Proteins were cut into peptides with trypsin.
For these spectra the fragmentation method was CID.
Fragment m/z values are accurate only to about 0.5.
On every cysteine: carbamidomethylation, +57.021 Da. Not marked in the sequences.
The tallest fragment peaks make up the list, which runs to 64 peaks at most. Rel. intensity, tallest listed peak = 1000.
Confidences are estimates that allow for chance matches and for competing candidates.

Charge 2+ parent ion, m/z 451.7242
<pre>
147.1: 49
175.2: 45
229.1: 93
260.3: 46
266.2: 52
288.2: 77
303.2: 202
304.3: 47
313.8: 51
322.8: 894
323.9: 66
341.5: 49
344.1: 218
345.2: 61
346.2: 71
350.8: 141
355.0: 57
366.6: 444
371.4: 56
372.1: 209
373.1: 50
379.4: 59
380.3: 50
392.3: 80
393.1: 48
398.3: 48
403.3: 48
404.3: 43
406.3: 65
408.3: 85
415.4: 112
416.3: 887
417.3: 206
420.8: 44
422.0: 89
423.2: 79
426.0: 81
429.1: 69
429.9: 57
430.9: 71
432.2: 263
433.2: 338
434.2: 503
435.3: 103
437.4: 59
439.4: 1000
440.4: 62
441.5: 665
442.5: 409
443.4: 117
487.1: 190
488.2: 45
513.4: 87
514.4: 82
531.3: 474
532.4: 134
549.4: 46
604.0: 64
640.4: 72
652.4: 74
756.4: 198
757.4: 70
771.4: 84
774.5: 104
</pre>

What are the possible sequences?
(pyro)-QIM(ox)DQLR
How sure: high

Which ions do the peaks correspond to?
175.2 [y1+], 288.2 [y2+], 416.3 [y3+], 531.3 [y4+], 372.1 [b3+], 487.1 [b4+], 398.3 [y3-H2O+], 513.4 [y4-H2O+], 774.5 [y6-NH3+], 355.0 [b3-NH3+], 344.1 [a3+], 373.1 [b3+ M+1], 417.3 [y3+ M+1], 488.2 [b4+ M+1], 532.4 [y4+ M+1]

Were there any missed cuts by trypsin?
It has none.

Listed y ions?
y1, y2, y3 and y4.

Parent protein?
Mediator of RNA polymerase II transcription subunit 30 (MED30, Q96HR3), residues 158 to 164.